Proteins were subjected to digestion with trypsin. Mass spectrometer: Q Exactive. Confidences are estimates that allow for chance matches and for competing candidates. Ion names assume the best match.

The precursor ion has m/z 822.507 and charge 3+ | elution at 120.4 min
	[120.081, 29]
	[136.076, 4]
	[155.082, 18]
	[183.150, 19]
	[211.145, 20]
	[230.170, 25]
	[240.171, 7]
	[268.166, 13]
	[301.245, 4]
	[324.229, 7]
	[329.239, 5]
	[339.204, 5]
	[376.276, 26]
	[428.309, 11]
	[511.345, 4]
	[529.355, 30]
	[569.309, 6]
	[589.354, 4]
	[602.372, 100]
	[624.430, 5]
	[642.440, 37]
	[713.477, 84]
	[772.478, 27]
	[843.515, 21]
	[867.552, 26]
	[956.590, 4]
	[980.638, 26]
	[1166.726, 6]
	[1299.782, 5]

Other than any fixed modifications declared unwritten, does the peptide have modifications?
Yes, record a TMT 6/10/11-plex tag on the N-terminus and a TMT 6/10/11-plex tag on K20.

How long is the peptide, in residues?
Its length is 20 residues.

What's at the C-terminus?
Lysine, i.e. K.

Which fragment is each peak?
| m/z | ion |
|---|---|
| 376.276 | y1 +K[TMT6plex] |
| 602.372 | y3 +PE |
| 772.478 | y5 +GL |
| 843.515 | y6 +A |
| 1166.726 | y9 +PLL |
| 329.239 | b1 +[TMT6plex]-V |
| 428.309 | b2 +V |
| 529.355 | b3 +T |
| 642.440 | b4 +I |
| 713.477 | b5 +A |
| 867.552 | b7 +PG |
| 980.638 | b8 +L |
| 1299.782 | b11 +FAT |
| 511.345 | b3-18 |
| 624.430 | b4-18 |
| 301.245 | a1 |
| 155.082 | int PG |
| 183.150 | int PL-28 |
| 211.145 | int PL |
| 268.166 | int PGL |
| 324.229 | int PLL |
| 339.204 | int IAPG |
| 120.081 | imm. F |
| 230.170 | tag ion |

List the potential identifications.
1. [TMT6plex]-VVTIAPGLFATPLLAGLPEK[TMT6plex], 0.99

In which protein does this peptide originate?
3-hydroxyacyl-CoA dehydrogenase type-2 (hsd17b10, Q5XJS8), residues 192 to 211.

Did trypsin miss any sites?
Count: 0.

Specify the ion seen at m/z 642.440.
m/z 642.440 = b4; the first 4 residues (VVTI), charge 1+.

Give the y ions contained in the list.
y1, y3, y5, y6 and y9.